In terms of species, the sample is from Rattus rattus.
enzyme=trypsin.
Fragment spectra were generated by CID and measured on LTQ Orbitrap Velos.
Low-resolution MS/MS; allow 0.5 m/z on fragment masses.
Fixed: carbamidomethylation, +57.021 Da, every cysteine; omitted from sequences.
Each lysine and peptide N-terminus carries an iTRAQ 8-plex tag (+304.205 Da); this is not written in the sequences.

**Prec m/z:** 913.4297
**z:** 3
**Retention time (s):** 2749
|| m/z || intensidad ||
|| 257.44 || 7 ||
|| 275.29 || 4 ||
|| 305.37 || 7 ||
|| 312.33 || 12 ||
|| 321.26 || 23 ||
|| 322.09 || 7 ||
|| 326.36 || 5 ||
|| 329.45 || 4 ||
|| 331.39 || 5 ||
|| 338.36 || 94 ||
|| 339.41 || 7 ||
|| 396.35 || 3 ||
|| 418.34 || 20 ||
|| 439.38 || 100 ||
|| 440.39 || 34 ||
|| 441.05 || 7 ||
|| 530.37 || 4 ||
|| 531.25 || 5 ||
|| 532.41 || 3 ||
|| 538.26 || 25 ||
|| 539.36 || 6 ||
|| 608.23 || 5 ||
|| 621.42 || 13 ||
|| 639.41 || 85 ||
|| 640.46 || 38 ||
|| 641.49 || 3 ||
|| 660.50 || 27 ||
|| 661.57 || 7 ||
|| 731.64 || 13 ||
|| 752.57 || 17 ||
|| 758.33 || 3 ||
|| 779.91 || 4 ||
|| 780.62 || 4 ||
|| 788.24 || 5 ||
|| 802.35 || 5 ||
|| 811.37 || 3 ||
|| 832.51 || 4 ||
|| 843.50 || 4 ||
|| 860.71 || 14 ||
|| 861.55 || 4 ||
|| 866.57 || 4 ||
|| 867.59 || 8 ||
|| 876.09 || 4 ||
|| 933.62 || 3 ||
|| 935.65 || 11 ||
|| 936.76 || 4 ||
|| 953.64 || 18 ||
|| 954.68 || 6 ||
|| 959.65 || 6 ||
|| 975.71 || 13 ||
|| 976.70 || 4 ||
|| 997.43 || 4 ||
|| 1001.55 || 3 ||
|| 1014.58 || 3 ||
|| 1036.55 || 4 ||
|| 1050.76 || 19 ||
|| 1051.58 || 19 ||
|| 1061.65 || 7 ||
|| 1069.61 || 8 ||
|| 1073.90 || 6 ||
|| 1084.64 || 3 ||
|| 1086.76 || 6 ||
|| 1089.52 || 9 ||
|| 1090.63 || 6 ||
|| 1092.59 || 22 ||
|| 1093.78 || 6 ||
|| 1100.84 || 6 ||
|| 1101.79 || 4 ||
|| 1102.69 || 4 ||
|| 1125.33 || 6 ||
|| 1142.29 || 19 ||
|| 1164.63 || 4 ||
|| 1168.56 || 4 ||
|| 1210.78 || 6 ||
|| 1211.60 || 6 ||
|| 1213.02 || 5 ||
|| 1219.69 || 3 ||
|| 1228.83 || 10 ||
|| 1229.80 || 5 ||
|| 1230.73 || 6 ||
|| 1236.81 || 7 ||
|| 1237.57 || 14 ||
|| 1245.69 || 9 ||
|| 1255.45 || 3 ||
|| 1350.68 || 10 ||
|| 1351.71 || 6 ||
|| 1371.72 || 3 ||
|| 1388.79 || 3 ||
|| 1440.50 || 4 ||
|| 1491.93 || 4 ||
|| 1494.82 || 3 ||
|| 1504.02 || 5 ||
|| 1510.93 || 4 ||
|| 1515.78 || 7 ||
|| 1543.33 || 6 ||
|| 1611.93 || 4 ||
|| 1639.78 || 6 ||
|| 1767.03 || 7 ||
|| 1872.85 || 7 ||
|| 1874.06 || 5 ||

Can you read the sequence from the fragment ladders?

The precursor, m/z 913.4297 with charge state 3+, has neutral mass 2737.267 Da.

y series (read from the C-terminus; start 19.018, water plus a proton):
y2 338.36: +319.34 = possibly R + Y
y3 439.38: +101.02 = T
y4 538.26: +98.88 = V
y5 639.41: +101.15 = T
y6 752.57: +113.16 = L/I
y7 866.57: +114.00 = N
y8 953.64: +87.07 = S
y10 1228.83: +275.19 = possibly C(+57.02) + D, or F + Q, or M(+15.99) + Q
y11 1388.79: +159.96 = C(+57.02)
The gap from the last y ion to the whole peptide (MH+) is 1349.48, which corresponds to an unresolved gap

b ions: N-terminus first, starting mass one proton (1.007):
b1 418.34: +417.33 = L/I with the terminal +304.21
b3 660.50: +242.16 = possibly E + L/I, or N + Q
b4 731.64: +71.14 = A
b5 860.71: +129.07 = E
b6 975.71: +115.00 = D
b7 1089.52: +113.81 = N
b8 1236.81: +147.29 = a gap consistent with F, or M(+15.99)
b9 1350.68: +113.87 = N
b10 1510.93: +160.25 = C(+57.02)
b? 1872.85: +361.92 = an unresolved gap

Together the steps give L<gap 242.16>AEDN<gap 147.29>NC<gap 275.19>SNLTVT<gap 319.34>, with each open stretch written as its mass. Leu and Ile weigh the same, so both are written L.

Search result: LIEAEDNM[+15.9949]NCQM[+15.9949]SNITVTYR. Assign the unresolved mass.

The gap of 242.16 is IE, calculated 242.127.
The gap of 147.29 is M[+15.9949], calculated 147.035.
The gap of 275.19 is QM[+15.9949], calculated 275.094.
The gap of 319.34 is YR, calculated 319.164.
Whole peptide: calculated 2737.266 Da, measured 2737.267.

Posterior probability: 0.99
Interpreted peaks: 338.36 = y2; 439.38 = y3; 538.26 = y4; 639.41 = y5; 752.57 = y6; 866.57 = y7; 953.64 = y8; 1228.83 = y10; 1388.79 = y11; 418.34 = b1; 660.50 = b3; 731.64 = b4; 860.71 = b5; 975.71 = b6; 1089.52 = b7; 1236.81 = b8; 1350.68 = b9; 1510.93 = b10; 1872.85 = b13; 1050.76 = b15^2; 321.26 = y2-NH3; 621.42 = y5-H2O; 935.65 = y8-H2O; 1219.69 = b8-NH3; 440.39 = y3 M+1; 539.36 = y4 M+1; 640.46 = y5 M+1; 661.57 = b3 M+1; 861.55 = b5 M+1; 936.76 = y8-H2O M+1; 954.68 = y8 M+1; 976.70 = b6 M+1; 1090.63 = b7 M+1; 1229.80 = y10 M+1; 1351.71 = b9 M+1